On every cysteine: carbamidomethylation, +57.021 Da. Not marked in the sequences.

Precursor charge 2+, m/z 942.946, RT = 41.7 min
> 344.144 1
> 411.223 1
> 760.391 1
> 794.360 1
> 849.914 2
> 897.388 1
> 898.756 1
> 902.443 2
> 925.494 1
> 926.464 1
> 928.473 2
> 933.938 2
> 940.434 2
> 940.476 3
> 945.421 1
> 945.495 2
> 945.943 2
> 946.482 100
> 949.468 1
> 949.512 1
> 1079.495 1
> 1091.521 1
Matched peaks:
- 1091.52: y11
- 344.14: b3
- 794.36: b7
- 1079.50: b10
- 946.48: b9-18
- 933.94: precursor-18^2
Rank 1: [Acetyl]-SDVIAEHAVDTSVEGDAK (tentative)
Neutral mass: 1883.877 Da

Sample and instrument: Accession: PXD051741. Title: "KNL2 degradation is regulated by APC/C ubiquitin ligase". Source organism: Arabidopsis thaliana. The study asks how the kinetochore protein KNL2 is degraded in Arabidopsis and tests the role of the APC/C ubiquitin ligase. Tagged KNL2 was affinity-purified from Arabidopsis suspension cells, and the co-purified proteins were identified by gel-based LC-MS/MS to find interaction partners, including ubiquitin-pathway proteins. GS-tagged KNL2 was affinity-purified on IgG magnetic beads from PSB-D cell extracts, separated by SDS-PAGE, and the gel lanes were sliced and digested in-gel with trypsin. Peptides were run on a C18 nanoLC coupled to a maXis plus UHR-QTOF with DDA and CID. Sample details: extract: IgG bead affinity purification, in-gel tryptic digest. Proteolytic enzyme: trypsin. Instrument: maXis.